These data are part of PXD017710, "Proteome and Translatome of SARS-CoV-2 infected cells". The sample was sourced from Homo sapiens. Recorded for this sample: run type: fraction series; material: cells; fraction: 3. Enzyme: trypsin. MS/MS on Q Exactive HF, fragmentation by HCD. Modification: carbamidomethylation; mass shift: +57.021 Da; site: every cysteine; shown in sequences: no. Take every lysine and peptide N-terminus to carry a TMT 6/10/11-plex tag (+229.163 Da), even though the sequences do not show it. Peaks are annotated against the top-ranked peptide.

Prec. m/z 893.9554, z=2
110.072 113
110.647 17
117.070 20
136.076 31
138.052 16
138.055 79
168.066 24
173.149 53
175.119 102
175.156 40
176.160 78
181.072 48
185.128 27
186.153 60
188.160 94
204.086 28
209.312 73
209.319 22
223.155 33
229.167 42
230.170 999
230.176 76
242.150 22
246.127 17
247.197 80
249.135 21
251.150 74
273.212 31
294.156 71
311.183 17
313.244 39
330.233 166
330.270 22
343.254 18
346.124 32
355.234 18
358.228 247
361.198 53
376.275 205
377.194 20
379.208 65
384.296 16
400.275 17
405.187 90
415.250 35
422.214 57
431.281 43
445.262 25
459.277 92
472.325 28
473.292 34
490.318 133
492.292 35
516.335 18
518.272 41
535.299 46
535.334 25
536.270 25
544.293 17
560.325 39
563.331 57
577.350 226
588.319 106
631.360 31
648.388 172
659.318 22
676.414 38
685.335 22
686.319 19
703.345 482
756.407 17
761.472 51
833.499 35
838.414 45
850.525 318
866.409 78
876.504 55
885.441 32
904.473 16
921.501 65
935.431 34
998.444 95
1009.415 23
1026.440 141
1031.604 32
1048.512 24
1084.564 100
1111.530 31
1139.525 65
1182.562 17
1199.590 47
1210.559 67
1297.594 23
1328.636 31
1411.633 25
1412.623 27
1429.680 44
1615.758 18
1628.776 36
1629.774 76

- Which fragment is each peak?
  {"230.170": "intact tag", "703.345": "b4", "358.228": "b1", "577.350": "y3", "376.275": "y1", "648.388": "y4", "330.233": "a1", "1026.440": "b6", "490.318": "y2", "588.319": "b3", "1084.564": "y7", "998.444": "a6", "459.277": "b2", "866.409": "b5", "1210.559": "b8", "921.501": "y6", "1139.525": "b7", "761.472": "y5", "1199.590": "y8", "838.414": "a5", "1429.680": "y10", "431.281": "a2", "560.325": "a3", "473.292": "y2-NH3", "346.124": "int TED", "885.441": "p-NH3 2+", "1111.530": "a7", "136.076": "immonium Y", "631.360": "y4-NH3", "1328.636": "y9", "185.128": "int LA", "1411.633": "b10", "1297.594": "b9", "1009.415": "b6-NH3", "685.335": "b4-H2O", "686.319": "b4-NH3", "1182.562": "y8-NH3", "904.473": "y6-NH3"}

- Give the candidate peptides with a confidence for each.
  QTEDYCLASNK (high, 99%)

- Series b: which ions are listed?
  b1, b2, b3, b4, b5, b6, b7, b8, b9 and b10.

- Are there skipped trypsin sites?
  No.